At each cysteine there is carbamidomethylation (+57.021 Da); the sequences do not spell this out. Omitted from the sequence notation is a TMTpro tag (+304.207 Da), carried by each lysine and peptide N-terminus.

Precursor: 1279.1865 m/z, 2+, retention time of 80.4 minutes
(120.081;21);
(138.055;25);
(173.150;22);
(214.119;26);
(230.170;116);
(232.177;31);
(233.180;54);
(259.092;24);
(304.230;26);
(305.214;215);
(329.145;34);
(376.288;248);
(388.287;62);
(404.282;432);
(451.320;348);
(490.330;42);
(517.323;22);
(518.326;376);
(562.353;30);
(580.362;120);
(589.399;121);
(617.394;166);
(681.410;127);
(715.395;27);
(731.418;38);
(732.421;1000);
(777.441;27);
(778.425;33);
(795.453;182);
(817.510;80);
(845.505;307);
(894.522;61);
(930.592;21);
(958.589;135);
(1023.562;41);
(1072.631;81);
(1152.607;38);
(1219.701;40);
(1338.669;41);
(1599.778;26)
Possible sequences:
#1 VNVDIINFGEEEVNTEK, probability 99%
Modified residues: only the fixed ones; Mass error: +0.6 ppm; Explained intensity: 92%; Cleavages seen: 15 of 16; Taxon: Rattus norvegicus; Measured neutral mass: 2556.358 Da; Order not fixed by the main ion series: G9-E10
Ion assignments: 120.081 immonium F | 214.119 internal NV | 259.092 internal EE | 305.214 tag ion | 329.145 internal NVD | 376.288 a1 | 404.282 b1 | 451.320 y1 | 490.330 a2 | 518.326 b2 | 562.353 y2-H2O | 580.362 y2 | 589.399 a3 | 617.394 b3 | 681.410 y3 | 715.395 b4-NH3 | 732.421 b4 | 777.441 y4-H2O | 778.425 y4-NH3 | 795.453 y4 | 817.510 a5 | 845.505 b5 | 894.522 y5 | 930.592 a6 | 958.589 b6 | 1023.562 y6 | 1072.631 b7 | 1152.607 y7 | 1219.701 b8 | 1338.669 y9 | 1599.778 y11

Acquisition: The sample was prepared from Rattus norvegicus. Digestion: trypsin. Instrument: Orbitrap Fusion, HCD.